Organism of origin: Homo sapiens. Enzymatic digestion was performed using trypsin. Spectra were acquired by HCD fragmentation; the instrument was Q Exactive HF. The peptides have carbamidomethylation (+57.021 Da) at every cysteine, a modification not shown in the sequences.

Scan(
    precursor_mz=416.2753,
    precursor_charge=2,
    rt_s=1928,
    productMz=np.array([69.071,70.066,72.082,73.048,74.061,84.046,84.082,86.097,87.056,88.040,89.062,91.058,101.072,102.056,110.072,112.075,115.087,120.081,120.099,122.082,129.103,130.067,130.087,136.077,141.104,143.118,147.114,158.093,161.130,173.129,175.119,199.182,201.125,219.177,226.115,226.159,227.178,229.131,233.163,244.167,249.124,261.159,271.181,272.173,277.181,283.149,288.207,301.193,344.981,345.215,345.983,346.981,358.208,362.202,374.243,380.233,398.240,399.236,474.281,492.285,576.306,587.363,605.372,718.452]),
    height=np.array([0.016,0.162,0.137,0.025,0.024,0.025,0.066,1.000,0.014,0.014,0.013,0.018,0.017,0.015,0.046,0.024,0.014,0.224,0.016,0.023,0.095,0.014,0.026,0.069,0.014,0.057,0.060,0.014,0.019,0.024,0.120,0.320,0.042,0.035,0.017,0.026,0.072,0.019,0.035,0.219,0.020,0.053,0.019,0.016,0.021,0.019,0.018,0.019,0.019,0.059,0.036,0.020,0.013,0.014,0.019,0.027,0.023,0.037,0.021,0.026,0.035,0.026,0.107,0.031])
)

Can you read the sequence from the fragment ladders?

The precursor is at m/z 416.2753, its charge is 2+, and its neutral mass is 830.536 Da.

y series, C-terminal residue first, counted from water plus a proton (19.018):
y1 147.114: +128.096 = K
y2 244.167: +97.053 = P
y3 345.215: +101.048 = T
y4 492.285: +147.070 = F
y5 605.372: +113.087 = L/I
y6 718.452: +113.080 = L/I
From the final y ion to the full peptide (MH+): 113.09 = L/I

So the match is LIIFTPK, and its mass works out to 830.527 Da. Telling L from I takes more than these masses.

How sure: 99%
Explained peaks:
* 147.114 = y_1
* 244.167 = y_2
* 345.215 = y_3
* 492.285 = y_4
* 605.372 = y_5
* 718.452 = y_6
* 227.178 = b_2
* 129.103 = y_1-H2O
* 130.087 = y_1-NH3
* 226.159 = y_2-H2O
* 474.281 = y_4-H2O
* 587.363 = y_5-H2O
* 199.182 = a_2
* 249.124 = int FT
* 374.243 = int IIF
* 70.066 = P immonium
* 74.061 = T immonium
* 84.082 = K-NH3 immonium
* 86.097 = L/I immonium
* 120.081 = F immonium